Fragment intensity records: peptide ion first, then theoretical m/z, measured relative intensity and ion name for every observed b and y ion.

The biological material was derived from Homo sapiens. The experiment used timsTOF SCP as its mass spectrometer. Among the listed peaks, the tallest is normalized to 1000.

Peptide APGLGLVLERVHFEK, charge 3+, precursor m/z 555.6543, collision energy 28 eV
(748.933, 1000) = y13++,
(720.422, 721) = y12++,
(578.827, 700) = y9++,
(663.880, 626) = y11++,
(797.459, 547) = y14++,
(553.340, 505) = b11++,
(759.925, 490) = b14++,
(695.404, 437) = b13++,
(339.203, 411) = b4+,
(396.224, 400) = b5+,
(850.503, 379) = b9+,
(276.155, 374) = y2+,
(423.224, 311) = y3+,
(1326.753, 211) = y11+,
(560.283, 126) = y4+

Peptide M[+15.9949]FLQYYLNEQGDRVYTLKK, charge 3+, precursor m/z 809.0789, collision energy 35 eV
(1009.521, 1000) = y16++,
(408.195, 905) = b3+,
(489.340, 905) = y4+,
(945.491, 785) = y15++,
(1019.472, 715) = b16++,
(1066.063, 707) = y17++,
(536.254, 267) = b4+

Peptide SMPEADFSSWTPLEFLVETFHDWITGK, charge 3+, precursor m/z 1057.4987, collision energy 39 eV
(516.212, 1000) = b5+,
(1110.062, 956) = y18++,
(865.340, 911) = b8+,
(604.345, 900) = y5+,
(631.239, 889) = b6+,
(1197.094, 778) = y20++,
(778.308, 689) = b7+,
(1017.023, 689) = y17++,
(1233.590, 656) = y10+,
(1328.142, 656) = y22++

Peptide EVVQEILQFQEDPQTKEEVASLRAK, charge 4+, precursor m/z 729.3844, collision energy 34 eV
(574.367, 1000) = y5+,
(873.515, 927) = y8+,
(850.944, 861) = y15++,
(616.354, 847) = y11++,
(698.372, 825) = b6+,
(914.974, 701) = y16++,
(988.508, 693) = y17++,
(1052.537, 635) = y18++,
(786.423, 599) = y14++,
(585.288, 577) = b5+,
(565.830, 555) = y10++,
(744.473, 489) = y7+,
(456.245, 409) = b4+

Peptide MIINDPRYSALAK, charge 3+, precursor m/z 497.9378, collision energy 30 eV
(453.264, 1000) = y8++,
(624.341, 839) = y11++,
(331.234, 419) = y3+,
(402.271, 406) = y4+,
(245.132, 387) = b2+,
(1020.547, 350) = y9+,
(218.150, 272) = y2+,
(587.286, 253) = b5+,
(905.520, 180) = y8+,
(567.799, 152) = y10++

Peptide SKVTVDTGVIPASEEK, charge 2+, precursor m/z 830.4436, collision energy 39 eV
(416.250, 1000) = b4+,
(660.320, 926) = y6+,
(315.203, 896) = b3+,
(563.267, 624) = y5+,
(1145.568, 416) = y11+,
(405.198, 394) = y3+,
(773.404, 394) = y7+,
(929.494, 359) = y9+,
(630.346, 351) = b6+,
(1030.542, 346) = y10+,
(788.415, 333) = b8+,
(887.483, 312) = b9+,
(216.134, 307) = b2+,
(492.230, 303) = y4+,
(276.155, 299) = y2+,
(872.472, 299) = y8+,
(1000.567, 290) = b10+,
(1168.657, 260) = b12+,
(515.319, 229) = b5+,
(1345.685, 216) = y13+,
(1444.753, 190) = y14+,
(731.393, 182) = b7+,
(1244.637, 113) = y12+

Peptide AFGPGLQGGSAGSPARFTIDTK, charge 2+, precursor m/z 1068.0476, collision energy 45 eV
(248.160, 1000) = y2+,
(671.351, 800) = b7+,
(430.208, 696) = b5+,
(363.187, 659) = y3+,
(577.319, 548) = y5+,
(943.463, 489) = b11+,
(1464.744, 489) = y15+,
(872.426, 444) = b10+

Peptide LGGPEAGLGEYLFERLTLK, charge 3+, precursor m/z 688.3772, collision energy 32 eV
(684.880, 1000) = y11++,
(510.316, 922) = y8++,
(361.245, 838) = y3+,
(453.774, 810) = y7++,
(975.520, 761) = y18++,
(582.288, 753) = b7+,
(769.932, 739) = y13++,
(1182.688, 655) = y9+,
(805.451, 648) = y14++,
(869.972, 613) = y15++,
(525.267, 591) = b6+,
(918.499, 514) = y16++,
(454.230, 486) = b5+,
(741.422, 479) = y12++,
(906.541, 345) = y7+,
(947.009, 176) = y17++

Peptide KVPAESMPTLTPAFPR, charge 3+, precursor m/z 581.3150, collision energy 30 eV
(587.330, 1000) = y5+,
(396.261, 854) = b4+,
(471.242, 822) = b9++,
(743.376, 751) = b7+,
(419.240, 522) = y3+,
(1054.560, 503) = b10+,
(490.277, 490) = y4+,
(578.308, 471) = b11++,
(999.562, 452) = y9+,
(801.462, 427) = y7+,
(941.476, 427) = b9+,
(688.378, 280) = y6+

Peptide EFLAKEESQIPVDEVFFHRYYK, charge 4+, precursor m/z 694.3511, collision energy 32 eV
(800.401, 1000) = y12++,
(751.875, 808) = y11++,
(467.729, 694) = b8++,
(913.468, 694) = y6+,
(277.118, 689) = b2+,
(530.772, 596) = y7++,
(702.341, 570) = y10++,
(1175.594, 560) = b10+,
(1403.674, 508) = y10+,
(934.452, 477) = b8+,
(531.759, 466) = b9++,
(629.341, 461) = y4+,
(390.202, 425) = b3+,
(424.213, 409) = b7++,
(766.399, 389) = y5+,
(1062.510, 352) = b9+,
(847.420, 347) = b7+,
(1060.536, 347) = y7+,
(461.239, 306) = b4+,
(856.943, 290) = y13++,
(964.489, 228) = y15++